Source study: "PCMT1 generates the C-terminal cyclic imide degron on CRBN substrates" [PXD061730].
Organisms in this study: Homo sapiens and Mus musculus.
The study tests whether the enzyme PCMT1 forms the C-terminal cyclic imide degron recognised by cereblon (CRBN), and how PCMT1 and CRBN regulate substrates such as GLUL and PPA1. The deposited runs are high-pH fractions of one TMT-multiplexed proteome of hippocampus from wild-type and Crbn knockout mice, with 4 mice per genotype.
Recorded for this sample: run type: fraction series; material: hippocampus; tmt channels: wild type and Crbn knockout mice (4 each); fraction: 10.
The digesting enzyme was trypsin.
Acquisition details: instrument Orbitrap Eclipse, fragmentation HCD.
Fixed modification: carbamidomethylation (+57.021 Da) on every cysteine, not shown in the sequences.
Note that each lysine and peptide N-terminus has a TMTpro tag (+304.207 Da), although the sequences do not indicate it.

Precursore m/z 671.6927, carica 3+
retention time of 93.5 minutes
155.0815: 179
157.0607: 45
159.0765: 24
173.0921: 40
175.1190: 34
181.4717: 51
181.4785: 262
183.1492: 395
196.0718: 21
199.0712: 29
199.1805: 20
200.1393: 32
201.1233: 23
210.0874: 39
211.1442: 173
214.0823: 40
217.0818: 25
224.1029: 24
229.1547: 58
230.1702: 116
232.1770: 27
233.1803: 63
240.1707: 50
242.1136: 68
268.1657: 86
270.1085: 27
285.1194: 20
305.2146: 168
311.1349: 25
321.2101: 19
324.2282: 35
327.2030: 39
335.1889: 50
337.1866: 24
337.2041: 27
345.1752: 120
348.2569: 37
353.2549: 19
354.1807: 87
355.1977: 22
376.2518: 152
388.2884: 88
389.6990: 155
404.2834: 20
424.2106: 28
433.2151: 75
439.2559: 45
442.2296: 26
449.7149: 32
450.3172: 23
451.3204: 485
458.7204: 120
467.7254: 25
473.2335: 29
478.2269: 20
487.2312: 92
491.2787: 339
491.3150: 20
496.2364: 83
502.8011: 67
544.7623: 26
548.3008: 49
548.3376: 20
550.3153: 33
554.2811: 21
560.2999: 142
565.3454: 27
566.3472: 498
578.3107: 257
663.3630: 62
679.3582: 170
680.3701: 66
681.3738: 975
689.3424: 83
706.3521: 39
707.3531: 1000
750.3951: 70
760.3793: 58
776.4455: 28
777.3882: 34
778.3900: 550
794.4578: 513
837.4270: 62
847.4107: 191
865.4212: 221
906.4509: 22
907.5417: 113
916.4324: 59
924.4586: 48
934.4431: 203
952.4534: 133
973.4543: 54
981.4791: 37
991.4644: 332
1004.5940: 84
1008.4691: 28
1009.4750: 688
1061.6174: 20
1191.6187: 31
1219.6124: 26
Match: ADSEASSGPLLDDK
Estimated probability: 0.99
Elemental formula: C73[13C]14H143N17[15N]4O32
Calculated mass: 2012.0559 Da
Precursor mass error: +0.2 ppm
Explained intensity: 77%
Bond coverage: 13 of 13
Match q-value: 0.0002
Observed mass: 2012.056 Da
Stretches of unproven order: none
Annotation: 451.3204 y1+, 566.3472 y2+, 681.3738 y3+, 794.4578 y4+, 907.5417 y5+, 1004.5940 y6+, 502.8011 y6++, 1061.6174 y7+, 376.2518 b1+, 491.2787 b2+, 578.3107 b3+, 707.3531 b4+, 778.3900 b5+, 865.4212 b6+, 952.4534 b7+, 1009.4750 b8+, 1219.6124 b10+, 548.3376 y2-H2O+, 663.3630 y3-H2O+, 776.4455 y4-H2O+, 560.2999 b3-H2O+, 689.3424 b4-H2O+, 760.3793 b5-H2O+, 847.4107 b6-H2O+, 934.4431 b7-H2O+, 991.4644 b8-H2O+, 348.2569 a1+, 550.3153 a3+, 679.3582 a4+, 750.3951 a5+, 837.4270 a6+, 924.4586 a7+, 981.4791 a8+, 1191.6187 a10+, 155.0815 internal GP, 159.0765 internal AS, 183.1492 internal PL-CO, 199.0712 internal SE-H2O, 211.1442 internal PL, 217.0818 internal SE, 224.1029 internal SGP-H2O, 242.1136 internal SGP, 268.1657 internal GPL, 324.2282 internal PLL, 355.1977 internal SGPL, 439.2559 internal PLLD, 554.2811 internal PLLDD, 305.2146 cleaved tag